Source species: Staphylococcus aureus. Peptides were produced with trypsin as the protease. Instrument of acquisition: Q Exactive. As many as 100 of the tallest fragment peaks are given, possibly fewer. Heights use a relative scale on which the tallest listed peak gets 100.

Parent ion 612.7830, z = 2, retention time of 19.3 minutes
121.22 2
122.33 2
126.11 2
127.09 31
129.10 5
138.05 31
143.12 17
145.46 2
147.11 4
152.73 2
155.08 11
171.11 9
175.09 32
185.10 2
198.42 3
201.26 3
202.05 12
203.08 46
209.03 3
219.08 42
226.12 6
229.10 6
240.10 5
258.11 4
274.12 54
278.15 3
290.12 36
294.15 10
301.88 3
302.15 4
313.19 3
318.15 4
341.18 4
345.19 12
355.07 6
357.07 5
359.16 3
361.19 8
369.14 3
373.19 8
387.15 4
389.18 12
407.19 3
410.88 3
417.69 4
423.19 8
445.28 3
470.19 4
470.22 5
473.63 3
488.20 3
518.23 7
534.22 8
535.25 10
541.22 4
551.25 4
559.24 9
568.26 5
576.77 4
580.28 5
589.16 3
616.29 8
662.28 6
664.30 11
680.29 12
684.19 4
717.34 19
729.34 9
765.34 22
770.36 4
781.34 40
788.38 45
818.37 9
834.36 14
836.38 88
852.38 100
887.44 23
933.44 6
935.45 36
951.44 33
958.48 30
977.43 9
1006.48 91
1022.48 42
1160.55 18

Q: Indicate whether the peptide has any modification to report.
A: The answer is yes: oxidation on M10.

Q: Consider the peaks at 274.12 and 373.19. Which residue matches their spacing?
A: The spacing comes out at 99.07. That corresponds to valine (V), residue mass 99.07.

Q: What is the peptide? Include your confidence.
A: AMAVATEQEM[Oxidation]K
ID confidence: very strong

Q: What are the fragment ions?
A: 852.38 [y7]; 274.12 [b3]; 203.08 [b2]; 788.38 [y7-CH4SO]; 1022.48 [y9]; 781.34 [y6]; 951.44 [y8]; 175.09 [a2]; 958.48 [y9-CH4SO]; 887.44 [y8-CH4SO]; 717.34 [y6-CH4SO]; 834.36 [y7-H2O]; 345.19 [a4]; 680.29 [y5]; 294.15 [y2]; 373.19 [b4]; 616.29 [y5-CH4SO]; 423.19 [y3]; 534.22 [y4-NH3]; 933.44 [y8-H2O]; 662.28 [y5-H2O]; 129.10 [y1-H2O]; 568.26 [y10-H2O++]; 387.15 [int(EQE)]; 302.15 [int(MAV)]; 551.25 [y4]; 417.69 [y7-H2O++]; 147.11 [y1]; 488.20 [int(TEQE)]; 359.16 [int(TEQ)]; 369.14 [int(EQE-H2O)]

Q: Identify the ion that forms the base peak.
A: The ion at m/z 852.38 is y7, corresponding to the last 7 residues (ATEQEMK), charge 1+.

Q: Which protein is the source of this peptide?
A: Flotillin-like protein FloA (floA, Q99TS3), residues 254 to 264.